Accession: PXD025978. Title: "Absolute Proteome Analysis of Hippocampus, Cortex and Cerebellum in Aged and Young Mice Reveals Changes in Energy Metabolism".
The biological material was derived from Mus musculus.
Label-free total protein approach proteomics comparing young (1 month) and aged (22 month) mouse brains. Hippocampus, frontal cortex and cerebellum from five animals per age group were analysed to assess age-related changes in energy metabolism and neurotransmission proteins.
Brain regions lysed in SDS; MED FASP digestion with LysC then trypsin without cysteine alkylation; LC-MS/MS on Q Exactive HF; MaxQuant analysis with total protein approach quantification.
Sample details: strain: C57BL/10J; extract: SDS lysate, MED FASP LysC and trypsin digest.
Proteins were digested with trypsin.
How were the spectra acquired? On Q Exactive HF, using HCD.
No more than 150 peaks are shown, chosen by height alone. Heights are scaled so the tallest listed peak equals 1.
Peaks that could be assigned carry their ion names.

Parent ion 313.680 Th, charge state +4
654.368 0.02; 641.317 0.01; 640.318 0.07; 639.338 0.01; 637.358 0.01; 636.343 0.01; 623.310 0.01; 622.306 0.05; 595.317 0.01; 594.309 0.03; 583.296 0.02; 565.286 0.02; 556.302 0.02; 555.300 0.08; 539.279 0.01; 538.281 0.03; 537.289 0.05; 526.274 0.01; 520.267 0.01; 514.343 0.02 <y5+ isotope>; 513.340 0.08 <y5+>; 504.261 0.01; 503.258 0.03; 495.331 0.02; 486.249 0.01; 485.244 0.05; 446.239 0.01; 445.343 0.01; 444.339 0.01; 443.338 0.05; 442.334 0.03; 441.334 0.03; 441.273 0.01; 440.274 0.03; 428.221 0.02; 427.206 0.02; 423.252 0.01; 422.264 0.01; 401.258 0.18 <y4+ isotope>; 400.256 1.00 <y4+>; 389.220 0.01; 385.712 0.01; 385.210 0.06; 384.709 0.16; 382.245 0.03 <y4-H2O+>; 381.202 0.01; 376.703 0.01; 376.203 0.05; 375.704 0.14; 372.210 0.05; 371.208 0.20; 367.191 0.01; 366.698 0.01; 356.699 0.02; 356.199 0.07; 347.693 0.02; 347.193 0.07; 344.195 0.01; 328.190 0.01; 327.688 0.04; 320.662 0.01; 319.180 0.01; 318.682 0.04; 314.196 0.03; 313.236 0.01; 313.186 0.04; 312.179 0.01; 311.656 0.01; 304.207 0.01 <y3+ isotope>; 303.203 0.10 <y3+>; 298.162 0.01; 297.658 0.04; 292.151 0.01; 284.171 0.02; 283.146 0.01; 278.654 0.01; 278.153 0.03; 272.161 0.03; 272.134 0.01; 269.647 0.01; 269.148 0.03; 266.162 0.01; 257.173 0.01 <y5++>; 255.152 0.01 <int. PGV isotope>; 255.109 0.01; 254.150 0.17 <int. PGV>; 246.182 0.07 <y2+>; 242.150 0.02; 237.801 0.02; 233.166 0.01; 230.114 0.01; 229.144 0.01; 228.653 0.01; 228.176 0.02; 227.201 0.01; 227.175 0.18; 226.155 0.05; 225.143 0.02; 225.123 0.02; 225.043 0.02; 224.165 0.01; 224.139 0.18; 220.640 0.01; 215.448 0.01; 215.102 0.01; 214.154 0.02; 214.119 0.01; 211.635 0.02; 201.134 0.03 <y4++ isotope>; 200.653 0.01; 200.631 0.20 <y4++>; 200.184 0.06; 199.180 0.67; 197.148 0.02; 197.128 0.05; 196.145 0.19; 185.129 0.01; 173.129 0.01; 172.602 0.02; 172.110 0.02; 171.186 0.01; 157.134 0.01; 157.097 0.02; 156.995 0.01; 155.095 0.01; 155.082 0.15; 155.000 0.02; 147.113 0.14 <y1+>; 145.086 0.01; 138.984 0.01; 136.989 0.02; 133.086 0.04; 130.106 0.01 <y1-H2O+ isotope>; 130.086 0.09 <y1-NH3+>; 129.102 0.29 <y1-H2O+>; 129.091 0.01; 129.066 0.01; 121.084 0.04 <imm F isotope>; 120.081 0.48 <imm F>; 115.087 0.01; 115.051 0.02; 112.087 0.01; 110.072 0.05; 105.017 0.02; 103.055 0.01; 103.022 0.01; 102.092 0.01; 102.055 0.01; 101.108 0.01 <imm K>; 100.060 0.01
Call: YLFLSDLPGVK 99%
Elemental formula: C61H94N12O16 | Matched intensity: 41% | Bond coverage: 5 of 10 | Protein's organism: Mus musculus | Precursor neutral mass: 1250.691 Da